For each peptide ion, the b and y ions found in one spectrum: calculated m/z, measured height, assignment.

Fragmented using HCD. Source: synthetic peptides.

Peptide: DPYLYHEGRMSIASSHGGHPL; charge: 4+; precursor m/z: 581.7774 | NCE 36
pic 132.102 intensité 1300 y1
pic 213.087 intensité 2300 b2
pic 229.155 intensité 10000 y2
pic 309.161 intensité 800 y6^2+
pic 352.677 intensité 300 y7^2+
pic 366.214 intensité 300 y3
pic 376.150 intensité 2500 b3
pic 396.193 intensité 200 y8^2+
pic 423.235 intensité 100 y4
pic 431.712 intensité 200 y9^2+
pic 469.570 intensité 300 y14^3+
pic 480.257 intensité 1100 y5
pic 489.234 intensité 600 b4
pic 512.584 intensité 100 y15^3+
pic 558.271 intensité 1801 y16^3+
pic 597.290 intensité 300 y12^2+
pic 612.625 intensité 1899 y17^3+
pic 617.315 intensité 500 y6
pic 650.320 intensité 1000 y18^3+
pic 652.298 intensité 600 b5
pic 703.852 intensité 400 y14^2+
pic 704.347 intensité 500 y7
pic 704.674 intensité 600 y19^3+
pic 768.373 intensité 700 y15^2+
pic 791.379 intensité 500 y8
pic 836.902 intensité 600 y16^2+
pic 862.417 intensité 400 y9
pic 918.434 intensité 400 y17^2+

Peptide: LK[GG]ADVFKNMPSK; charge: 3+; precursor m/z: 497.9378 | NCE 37
pic 147.113 intensité 3899 y1
pic 234.145 intensité 2700 y2
pic 331.198 intensité 10000 y3
pic 352.692 intensité 700 y6^2+
pic 356.229 intensité 800 b2
pic 426.226 intensité 1100 y7^2+
pic 427.266 intensité 500 b3
pic 462.238 intensité 2400 y4
pic 475.760 intensité 800 y8^2+
pic 515.788 intensité 500 b8^2+
pic 533.273 intensité 400 y9^2+
pic 542.293 intensité 1100 b4
pic 568.792 intensité 1700 y10^2+
pic 576.281 intensité 3799 y5
pic 641.362 intensité 1000 b5
pic 689.861 intensité 300 y11^2+
pic 704.376 intensité 3301 y6
pic 788.430 intensité 600 b6
pic 851.444 intensité 2600 y7
pic 916.525 intensité 300 b7
pic 950.513 intensité 500 y8
pic 1065.540 intensité 1000 y9
pic 1136.577 intensité 900 y10

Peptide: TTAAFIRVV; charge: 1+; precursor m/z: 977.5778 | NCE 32
pic 203.103 intensité 700 b2
pic 274.140 intensité 1899 b3
pic 345.177 intensité 5200 b4
pic 373.256 intensité 1801 y3
pic 486.340 intensité 1000 y4
pic 492.245 intensité 5698 b5
pic 605.329 intensité 1100 b6
pic 633.408 intensité 500 y5
pic 704.445 intensité 900 y6
pic 761.430 intensité 10000 b7
pic 775.482 intensité 1400 y7
pic 860.499 intensité 3701 b8
pic 876.530 intensité 1000 y8

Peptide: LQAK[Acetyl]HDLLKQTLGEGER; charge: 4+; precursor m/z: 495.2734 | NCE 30
pic 175.119 intensité 700 y1
pic 242.150 intensité 2200 b2
pic 310.679 intensité 200 b5^2+
pic 313.187 intensité 100 b3
pic 361.183 intensité 2500 y3
pic 368.193 intensité 400 b6^2+
pic 440.254 intensité 400 b11^3+
pic 490.226 intensité 1100 y4
pic 499.267 intensité 600 y13^3+
pic 509.270 intensité 1000 y9^2+
pic 545.324 intensité 200 b9^2+
pic 547.247 intensité 10000 y5
pic 555.969 intensité 300 y14^3+
pic 565.812 intensité 400 y10^2+
pic 579.648 intensité 3401 y15^3+
pic 609.354 intensité 400 b10^2+
pic 620.352 intensité 100 b5
pic 622.354 intensité 1400 y11^2+
pic 659.878 intensité 900 b11^2+
pic 660.331 intensité 2100 y6
pic 679.867 intensité 800 y12^2+
pic 735.378 intensité 400 b6
pic 748.397 intensité 1400 y13^2+
pic 761.379 intensité 2100 y7
pic 833.450 intensité 300 y14^2+
pic 848.462 intensité 800 b7
pic 889.437 intensité 1300 y8
pic 961.547 intensité 600 b8
pic 1017.532 intensité 300 y9

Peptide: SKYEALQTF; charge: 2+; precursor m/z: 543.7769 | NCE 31
pic 166.086 intensité 10000 y1
pic 216.134 intensité 2900 b2
pic 267.134 intensité 7598 y2
pic 346.684 intensité 500 b6^2+
pic 379.198 intensité 1200 b3
pic 395.193 intensité 500 y3
pic 461.237 intensité 400 b8^2+
pic 508.240 intensité 1801 b4
pic 579.277 intensité 3201 b5
pic 692.361 intensité 4099 b6
pic 820.420 intensité 2200 b7
pic 921.468 intensité 700 b8

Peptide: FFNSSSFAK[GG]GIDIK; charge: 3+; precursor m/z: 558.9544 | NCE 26
pic 147.113 intensité 1300 y1
pic 260.197 intensité 4500 y2
pic 295.144 intensité 2900 b2
pic 375.224 intensité 1700 y3
pic 394.237 intensité 900 y6^2+
pic 409.187 intensité 700 b3
pic 429.756 intensité 1100 y7^2+
pic 488.308 intensité 500 y4
pic 496.219 intensité 300 b4
pic 503.290 intensité 900 y8^2+
pic 545.329 intensité 4800 y5
pic 546.806 intensité 600 y9^2+
pic 590.322 intensité 1100 y10^2+
pic 594.278 intensité 100 b10^2+
pic 633.838 intensité 2900 y11^2+
pic 670.283 intensité 300 b6
pic 690.859 intensité 10000 y12^2+
pic 708.333 intensité 600 b12^2+
pic 764.394 intensité 3501 y13^2+
pic 787.467 intensité 1899 y6
pic 817.352 intensité 200 b7
pic 858.504 intensité 1801 y7
pic 888.389 intensité 300 b8
pic 1005.573 intensité 900 y8
pic 1092.605 intensité 900 y9
pic 1179.637 intensité 500 y10
pic 1187.548 intensité 100 b10
pic 1266.669 intensité 200 y11

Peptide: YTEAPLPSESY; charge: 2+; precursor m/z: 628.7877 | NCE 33
pic 182.081 intensité 10000 y1
pic 265.118 intensité 2900 b2
pic 269.113 intensité 8901 y2
pic 394.161 intensité 1700 b3
pic 398.156 intensité 600 y3
pic 465.198 intensité 2800 b4
pic 485.188 intensité 600 y4
pic 562.251 intensité 2000 b5
pic 582.241 intensité 10000 y5
pic 675.335 intensité 2800 b6
pic 695.325 intensité 500 y6
pic 792.377 intensité 800 y7
pic 863.415 intensité 200 y8
pic 1075.494 intensité 200 b10

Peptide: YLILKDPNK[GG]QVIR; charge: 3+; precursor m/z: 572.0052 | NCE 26
pic 175.119 intensité 200 y1
pic 277.155 intensité 2600 b2
pic 288.203 intensité 200 y2
pic 387.271 intensité 200 y3
pic 390.239 intensité 300 b3
pic 479.274 intensité 200 b8^2+
pic 484.785 intensité 3000 y7^2+
pic 515.330 intensité 300 y4
pic 542.299 intensité 300 y8^2+
pic 606.346 intensité 1700 y9^2+
pic 662.888 intensité 3301 y10^2+
pic 719.430 intensité 10000 y11^2+
pic 746.445 intensité 900 b6
pic 775.972 intensité 1300 y12^2+
pic 968.564 intensité 600 y7
pic 1083.591 intensité 500 y8